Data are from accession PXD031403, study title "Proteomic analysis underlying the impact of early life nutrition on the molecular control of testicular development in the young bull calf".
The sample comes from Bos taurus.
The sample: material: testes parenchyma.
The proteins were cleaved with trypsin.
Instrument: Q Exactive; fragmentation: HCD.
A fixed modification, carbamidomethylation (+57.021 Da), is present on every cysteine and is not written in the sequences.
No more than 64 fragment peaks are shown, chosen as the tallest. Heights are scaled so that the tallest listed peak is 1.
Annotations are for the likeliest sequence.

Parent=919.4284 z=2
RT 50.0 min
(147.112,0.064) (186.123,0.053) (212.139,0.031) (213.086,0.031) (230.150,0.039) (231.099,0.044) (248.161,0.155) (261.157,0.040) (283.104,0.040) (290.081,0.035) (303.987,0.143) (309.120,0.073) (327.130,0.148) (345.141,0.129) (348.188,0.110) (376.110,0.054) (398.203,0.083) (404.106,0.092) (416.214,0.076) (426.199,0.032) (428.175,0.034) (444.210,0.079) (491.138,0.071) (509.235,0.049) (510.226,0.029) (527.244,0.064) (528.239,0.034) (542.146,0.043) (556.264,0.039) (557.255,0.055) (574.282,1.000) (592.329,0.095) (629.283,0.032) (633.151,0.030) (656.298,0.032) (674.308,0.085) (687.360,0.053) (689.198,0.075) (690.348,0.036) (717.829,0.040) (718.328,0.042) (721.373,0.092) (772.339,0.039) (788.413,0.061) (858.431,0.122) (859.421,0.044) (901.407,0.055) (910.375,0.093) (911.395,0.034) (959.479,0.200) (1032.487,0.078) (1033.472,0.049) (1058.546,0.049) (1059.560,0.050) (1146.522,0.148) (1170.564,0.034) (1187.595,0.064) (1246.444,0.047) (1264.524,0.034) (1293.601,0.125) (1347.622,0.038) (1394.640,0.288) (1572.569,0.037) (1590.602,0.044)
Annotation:
y(1) +K: 147.112
y(2) +N: 261.157
y(3) +S: 348.188
y(5) +PE: 574.282
y(6) +I: 687.360
y(7) +T: 788.413
y(9) +DE: 1032.487
y(10) +N: 1146.522
y(11) +F: 1293.601
y(12) +T: 1394.640
b(2) +ET: 231.099
b(3) +N: 345.141
b(4) +V: 444.210
y(5)-H2O: 556.264
y(5)-NH3: 557.255
b(2)-H2O: 213.086
b(3)-H2O: 327.130
b(4)-H2O: 426.199
b(5)-H2O: 527.244
b(5)-NH3: 528.239
b(6)-H2O: 674.308
a(4): 416.214
internal-PESN: 428.175
Best candidate: ETNVTFNDETIPESNK (0.99)
Theoretical neutral mass: 1836.8378 Da
Precursor error: +2.4 ppm
Share of listed intensity explained: 53%
Bonds covered: 12 of 15
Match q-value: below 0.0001
Residues the ladder does not order: E1-T2, D8-E9, P12-E13